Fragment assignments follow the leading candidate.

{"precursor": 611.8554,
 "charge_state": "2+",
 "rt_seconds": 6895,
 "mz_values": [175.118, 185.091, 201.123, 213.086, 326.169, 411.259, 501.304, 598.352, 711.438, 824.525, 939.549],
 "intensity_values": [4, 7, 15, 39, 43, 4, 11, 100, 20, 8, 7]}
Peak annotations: 501.304 is y5+, 598.352 is y6+ +P, 711.438 is y7+ +L, 824.525 is y8+ +I, 939.549 is y9+ +D, 185.091 is SP internal, 201.123 is SI internal, 213.086 is PD internal, 326.169 is PDI internal
Sequences that fit:
  VSPDILPPGSIK: 90%
Mods: none; Calculated mass: 1221.6969 Da; Precursor mass error: -0.5 ppm; Cleavages seen: 5 of 11; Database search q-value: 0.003; Observed mass: 1221.696 Da; Order not shown by the fragments: V1-P3, P8-K12

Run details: Sample conditions: organism: Trichodesmium; material: colonies of mixed morphology; setting: open ocean surface, subtropical Atlantic; extract: SDS protein extract, tryptic digest. The digestion used trypsin. Recorded on Q Exactive HF.